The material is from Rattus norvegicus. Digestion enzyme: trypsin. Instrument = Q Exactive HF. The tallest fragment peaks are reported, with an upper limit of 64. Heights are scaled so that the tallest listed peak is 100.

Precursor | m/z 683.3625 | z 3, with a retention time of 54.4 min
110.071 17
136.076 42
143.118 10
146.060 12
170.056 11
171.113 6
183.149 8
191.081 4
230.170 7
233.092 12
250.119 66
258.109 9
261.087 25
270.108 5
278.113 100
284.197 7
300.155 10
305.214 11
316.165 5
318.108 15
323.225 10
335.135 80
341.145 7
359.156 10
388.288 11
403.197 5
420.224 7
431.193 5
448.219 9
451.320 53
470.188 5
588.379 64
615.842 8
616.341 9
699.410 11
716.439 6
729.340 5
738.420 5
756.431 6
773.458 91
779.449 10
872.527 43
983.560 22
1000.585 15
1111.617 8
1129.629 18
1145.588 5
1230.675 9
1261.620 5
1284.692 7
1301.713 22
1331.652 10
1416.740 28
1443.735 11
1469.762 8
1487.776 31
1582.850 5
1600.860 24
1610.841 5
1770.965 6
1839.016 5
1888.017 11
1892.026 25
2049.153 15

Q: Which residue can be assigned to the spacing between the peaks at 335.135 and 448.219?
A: The gap comes to 113.084. The residue that fits is leucine or isoleucine (L/I), residue mass 113.084.

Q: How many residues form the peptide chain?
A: 16 residues long.

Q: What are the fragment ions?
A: y1 +K(+304.21) 451.320; y2 +H 588.379; y3 +Q 716.439; y4 +G 773.458; y5 +V 872.527; y6 +Q 1000.585; y7 +E 1129.629; y8 +T 1230.675; y8 2+ 615.842; y9 +A 1301.713; y10 +D 1416.740; y11 +A 1487.776; y12 +L 1600.860; y14 +GI 1770.965; b2 +NY 278.113; b3 +G 335.135; b4 +I 448.219; y3-NH3 699.410; y4-NH3 756.431; y6-NH3 983.560; y7-H2O 1111.617; y9-NH3 1284.692; y11-H2O 1469.762; y12-H2O 1582.850; b2-NH3 261.087; b3-NH3 318.108; b4-NH3 431.193; a2 250.119; a4 420.224; GI-CO internal 143.118; GI internal 171.113; EQ internal 258.109; GIL internal 284.197; LAD internal 300.155; TEQ-H2O internal 341.145; TEQ internal 359.156; H immonium 110.071; Y immonium 136.076; intact tag 305.214; y8 2+ isotope 616.341

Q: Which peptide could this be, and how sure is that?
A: NYGILADATEQVGQHK(+304.21)
ID confidence: secure

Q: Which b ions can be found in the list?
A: b2, b3 and b4.

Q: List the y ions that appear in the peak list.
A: y1, y2, y3, y4, y5, y6, y7, y8, y9, y10, y11, y12 and y14.